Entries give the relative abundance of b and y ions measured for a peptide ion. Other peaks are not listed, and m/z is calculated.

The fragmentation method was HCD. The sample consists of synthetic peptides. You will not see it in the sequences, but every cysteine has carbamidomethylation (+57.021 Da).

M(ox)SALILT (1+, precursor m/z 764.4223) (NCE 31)
645.364 | 0.03 "b6"; 532.280 | 0.32 "b5"; 419.196 | 1.00 "b4"; 306.112 | 0.96 "b3";
235.075 | 0.73 "b2"; 233.150 | 0.05 "y2"

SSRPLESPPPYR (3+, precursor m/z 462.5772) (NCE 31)
757.384 | 0.50 "b7"; 716.373 | 0.14 "y6"; 670.352 | 0.40 "b6"; 649.846 | 0.02 "y11²⁺";
629.341 | 0.38 "y5"; 541.309 | 0.18 "b5"; 532.288 | 1.00 "y4"; 435.235 | 0.37 "y3";
428.225 | 0.01 "b4"; 427.722 | 0.05 "b8²⁺"; 379.196 | 0.07 "b7²⁺"; 338.182 | 0.01 "y2";
335.680 | 0.05 "b6²⁺"; 331.172 | 0.08 "b3"; 315.174 | 0.41 "y5²⁺"; 266.648 | 0.19 "y4²⁺";
175.119 | 0.08 "y1"; 175.071 | 0.01 "b2"

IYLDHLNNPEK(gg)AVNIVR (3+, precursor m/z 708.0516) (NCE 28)
1480.823 | 0.02 "y12"; 1367.739 | 0.04 "y11"; 1253.696 | 0.03 "y10"; 1209.590 | 0.13 "b10";
1139.653 | 0.14 "y9"; 1080.547 | 0.03 "b9"; 1042.600 | 0.09 "y8"; 1005.032 | 0.22 "y16²⁺";
983.495 | 0.58 "b8"; 974.518 | 0.02 "b16²⁺"; 924.984 | 0.02 "b15²⁺"; 923.500 | 0.45 "y15²⁺";
913.558 | 0.44 "y7"; 869.452 | 0.15 "b7"; 866.958 | 0.23 "y14²⁺"; 811.420 | 0.03 "b13²⁺";
809.445 | 0.17 "y13²⁺"; 761.886 | 0.06 "b12²⁺"; 755.409 | 0.12 "b6"; 740.915 | 0.04 "y12²⁺";
726.367 | 0.10 "b11²⁺"; 684.373 | 0.03 "y11²⁺"; 671.420 | 1.00 "y6"; 642.325 | 0.12 "b5";
627.352 | 0.07 "y10²⁺"; 605.299 | 0.01 "b10²⁺"; 600.383 | 0.49 "y5"; 570.330 | 0.89 "y9²⁺";
540.777 | 0.03 "b9²⁺"; 521.804 | 0.01 "y8²⁺"; 505.266 | 0.03 "b4"; 501.314 | 0.40 "y4";
492.251 | 0.07 "b8²⁺"; 457.283 | 0.18 "y7²⁺"; 390.239 | 0.02 "b3"; 387.271 | 0.07 "y3";
277.155 | 0.28 "b2"; 274.187 | 0.09 "y2"; 175.119 | 0.13 "y1"

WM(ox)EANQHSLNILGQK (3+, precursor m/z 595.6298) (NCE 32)
1137.637 | 0.05 "y10"; 1009.579 | 0.44 "y9"; 872.520 | 0.88 "y8"; 799.901 | 0.97 "y14²⁺";
785.488 | 0.36 "y7"; 776.303 | 0.06 "b6"; 726.384 | 0.98 "y13²⁺"; 672.404 | 0.37 "y6";
670.806 | 0.06 "b11²⁺"; 661.862 | 0.51 "y12²⁺"; 626.344 | 0.21 "y11²⁺"; 614.264 | 0.20 "b10²⁺";
558.361 | 0.21 "y5"; 505.293 | 0.33 "y9²⁺"; 463.165 | 0.05 "b3"; 457.185 | 0.06 "b7²⁺";
445.277 | 0.67 "y4"; 334.122 | 0.24 "b2"; 332.193 | 1.00 "y3"; 275.171 | 0.19 "y2";
147.113 | 0.86 "y1"

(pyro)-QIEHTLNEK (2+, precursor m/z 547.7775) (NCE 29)
948.442 | 0.34 "b8"; 870.432 | 0.06 "y7"; 819.400 | 0.30 "b7"; 741.389 | 0.26 "y6";
705.357 | 0.21 "b6"; 604.330 | 0.90 "y5"; 592.273 | 0.44 "b5"; 503.282 | 0.36 "y4";
491.225 | 0.62 "b4"; 474.725 | 0.06 "b8²⁺"; 435.719 | 0.29 "y7²⁺"; 410.203 | 0.01 "b7²⁺";
390.198 | 0.39 "y3"; 371.198 | 1.00 "y6²⁺"; 354.166 | 0.04 "b3"; 353.182 | 0.01 "b6²⁺";
276.155 | 0.26 "y2"; 225.123 | 0.10 "b2"; 147.113 | 0.61 "y1"

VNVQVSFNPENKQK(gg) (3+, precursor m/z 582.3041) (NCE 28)
1304.659 | 0.05 "y10"; 1205.591 | 0.13 "y9"; 1118.559 | 0.05 "y8"; 971.490 | 0.16 "y7";
888.457 | 0.09 "b8"; 857.448 | 1.00 "y6"; 823.418 | 0.15 "y13²⁺"; 774.414 | 0.05 "b7";
766.397 | 0.27 "y12²⁺"; 760.395 | 0.13 "y5"; 716.863 | 0.17 "y11²⁺"; 652.833 | 0.20 "y10²⁺";
631.352 | 0.44 "y4"; 627.346 | 0.05 "b6"; 603.299 | 0.12 "y9²⁺"; 559.783 | 0.04 "y8²⁺";
540.314 | 0.16 "b5"; 517.309 | 0.12 "y3"; 486.249 | 0.13 "y7²⁺"; 441.246 | 0.24 "b4";
429.227 | 0.86 "y6²⁺"; 389.214 | 0.08 "y2"; 313.187 | 0.24 "b3"; 261.156 | 0.22 "y1";
214.119 | 0.86 "b2"

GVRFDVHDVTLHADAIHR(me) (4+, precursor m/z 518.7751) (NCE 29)
1239.648 | 0.03 "b11"; 833.438 | 0.05 "y7"; 817.408 | 0.05 "b15²⁺"; 699.865 | 0.05 "y12²⁺";
696.379 | 0.45 "y6"; 674.362 | 0.28 "b6"; 631.336 | 0.62 "y11²⁺"; 625.342 | 0.42 "y5";
620.328 | 0.17 "b11²⁺"; 582.969 | 0.34 "b16³⁺"; 575.294 | 1.00 "b5"; 573.823 | 0.13 "y10²⁺";
563.786 | 0.30 "b10²⁺"; 545.274 | 0.08 "b15³⁺"; 524.288 | 0.12 "y9²⁺"; 521.595 | 0.40 "b14³⁺";
513.262 | 0.16 "b9²⁺"; 510.315 | 0.20 "y4"; 499.936 | 0.79 "y13³⁺"; 483.253 | 0.09 "b13³⁺";
473.764 | 0.03 "y8²⁺"; 466.913 | 0.48 "y12³⁺"; 463.728 | 0.26 "b8²⁺"; 459.574 | 0.21 "b12³⁺";
439.278 | 0.12 "y3"; 406.214 | 0.13 "b7²⁺"; 348.693 | 0.12 "y6²⁺"; 326.194 | 0.12 "y2";
313.174 | 0.03 "y5²⁺"; 189.135 | 0.25 "y1"

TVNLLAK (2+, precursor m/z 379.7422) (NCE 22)
657.429 | 0.11 "y6"; 558.361 | 1.00 "y5"; 541.334 | 0.04 "b5"; 444.318 | 0.05 "y4";
428.250 | 0.02 "b4"; 331.234 | 0.06 "y3"; 329.218 | 0.03 "y6²⁺"; 315.166 | 0.03 "b3";
218.150 | 0.06 "y2"; 201.123 | 0.26 "b2"; 147.113 | 0.03 "y1"